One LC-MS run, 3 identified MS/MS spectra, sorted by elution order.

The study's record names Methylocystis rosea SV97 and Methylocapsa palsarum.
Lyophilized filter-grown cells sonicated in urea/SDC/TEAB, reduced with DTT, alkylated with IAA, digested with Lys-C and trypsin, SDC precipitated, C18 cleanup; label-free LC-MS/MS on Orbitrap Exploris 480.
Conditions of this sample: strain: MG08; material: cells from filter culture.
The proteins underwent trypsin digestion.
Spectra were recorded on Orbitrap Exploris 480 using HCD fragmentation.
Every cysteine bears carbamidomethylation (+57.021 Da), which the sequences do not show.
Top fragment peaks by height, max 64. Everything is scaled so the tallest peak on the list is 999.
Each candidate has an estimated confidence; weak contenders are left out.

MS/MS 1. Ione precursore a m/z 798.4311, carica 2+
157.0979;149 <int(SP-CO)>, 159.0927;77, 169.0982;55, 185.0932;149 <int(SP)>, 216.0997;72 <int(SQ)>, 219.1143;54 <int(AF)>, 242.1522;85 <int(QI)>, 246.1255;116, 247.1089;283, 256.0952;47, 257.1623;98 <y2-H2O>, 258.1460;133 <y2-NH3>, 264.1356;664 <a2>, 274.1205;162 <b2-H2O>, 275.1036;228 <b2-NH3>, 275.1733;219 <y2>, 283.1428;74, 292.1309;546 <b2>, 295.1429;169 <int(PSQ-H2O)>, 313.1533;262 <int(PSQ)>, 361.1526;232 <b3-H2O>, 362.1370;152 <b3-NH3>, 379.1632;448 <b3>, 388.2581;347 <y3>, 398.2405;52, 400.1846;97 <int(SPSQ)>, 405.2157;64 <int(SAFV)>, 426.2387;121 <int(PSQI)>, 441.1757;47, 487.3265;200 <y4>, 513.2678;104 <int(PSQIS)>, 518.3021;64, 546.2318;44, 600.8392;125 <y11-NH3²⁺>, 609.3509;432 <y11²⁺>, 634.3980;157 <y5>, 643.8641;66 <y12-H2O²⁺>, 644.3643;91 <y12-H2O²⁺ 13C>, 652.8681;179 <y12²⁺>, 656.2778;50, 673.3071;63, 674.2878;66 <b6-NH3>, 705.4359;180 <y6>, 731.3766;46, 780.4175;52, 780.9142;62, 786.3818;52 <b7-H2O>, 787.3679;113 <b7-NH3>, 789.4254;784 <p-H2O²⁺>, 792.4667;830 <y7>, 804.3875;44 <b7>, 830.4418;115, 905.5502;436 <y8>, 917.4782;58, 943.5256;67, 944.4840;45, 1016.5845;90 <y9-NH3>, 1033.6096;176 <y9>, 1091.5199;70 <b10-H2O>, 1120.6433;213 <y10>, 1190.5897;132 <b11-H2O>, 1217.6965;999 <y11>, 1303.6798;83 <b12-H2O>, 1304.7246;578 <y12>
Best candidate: QYSPSQISAFVLQK, 99%
Chemical formula: C73H114N18O22 | Precursor mass error: +7.6 ppm | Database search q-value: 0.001 | Protein match: Chaperone protein DnaK (dnaK, A0A1I3XVD7) | Residues whose order the peaks leave open: Q1-Y2, Q13-K14

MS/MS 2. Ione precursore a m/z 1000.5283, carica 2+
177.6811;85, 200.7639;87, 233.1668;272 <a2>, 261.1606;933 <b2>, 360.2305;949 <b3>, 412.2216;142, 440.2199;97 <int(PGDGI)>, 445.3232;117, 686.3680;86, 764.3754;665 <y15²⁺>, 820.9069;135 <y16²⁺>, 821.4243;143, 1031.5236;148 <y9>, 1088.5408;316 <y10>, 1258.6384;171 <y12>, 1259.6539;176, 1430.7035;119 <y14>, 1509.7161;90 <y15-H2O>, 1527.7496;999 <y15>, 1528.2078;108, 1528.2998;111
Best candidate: LFVLPGDGIGPEVMAEVEK, 90%
Chemical formula: C91H146N20O28S | Precursor mass error: +4.2 ppm | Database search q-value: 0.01 | Protein match: 3-isopropylmalate dehydrogenase (leuB, A0A1I4BH20) | Residues whose order the peaks leave open: L1-F2, G6-D7, G8-I9, P11-K19

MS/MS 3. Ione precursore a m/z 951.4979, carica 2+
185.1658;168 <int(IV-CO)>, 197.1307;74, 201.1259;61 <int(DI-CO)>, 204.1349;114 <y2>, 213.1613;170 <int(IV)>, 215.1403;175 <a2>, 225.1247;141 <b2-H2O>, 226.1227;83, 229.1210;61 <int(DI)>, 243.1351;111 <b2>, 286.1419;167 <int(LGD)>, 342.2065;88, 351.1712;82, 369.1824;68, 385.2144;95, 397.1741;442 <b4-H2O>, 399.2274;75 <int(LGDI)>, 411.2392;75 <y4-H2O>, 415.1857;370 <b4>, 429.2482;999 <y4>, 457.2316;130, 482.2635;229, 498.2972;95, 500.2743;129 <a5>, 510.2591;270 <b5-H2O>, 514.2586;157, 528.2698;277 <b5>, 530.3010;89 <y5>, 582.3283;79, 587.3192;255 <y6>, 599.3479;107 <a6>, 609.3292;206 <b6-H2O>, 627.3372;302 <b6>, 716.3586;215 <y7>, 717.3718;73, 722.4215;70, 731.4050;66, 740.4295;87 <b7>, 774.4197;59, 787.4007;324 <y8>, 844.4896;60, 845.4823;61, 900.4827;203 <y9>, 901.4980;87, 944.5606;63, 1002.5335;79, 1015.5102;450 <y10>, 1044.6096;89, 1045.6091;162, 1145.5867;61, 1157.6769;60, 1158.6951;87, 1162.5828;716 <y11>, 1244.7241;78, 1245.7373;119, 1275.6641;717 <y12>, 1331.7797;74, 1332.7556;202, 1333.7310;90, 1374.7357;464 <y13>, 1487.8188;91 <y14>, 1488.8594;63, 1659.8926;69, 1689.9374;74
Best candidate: ELGDIVLFDIAEGTPQGK, 99%
Chemical formula: C85H136N20O29 | Precursor mass error: +1.6 ppm | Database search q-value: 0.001 | Protein match: Malate dehydrogenase (mdh, A0A1I4A2E7) | Residues whose order the peaks leave open: E1-L2, G3-D4, P15-Q16, G17-K18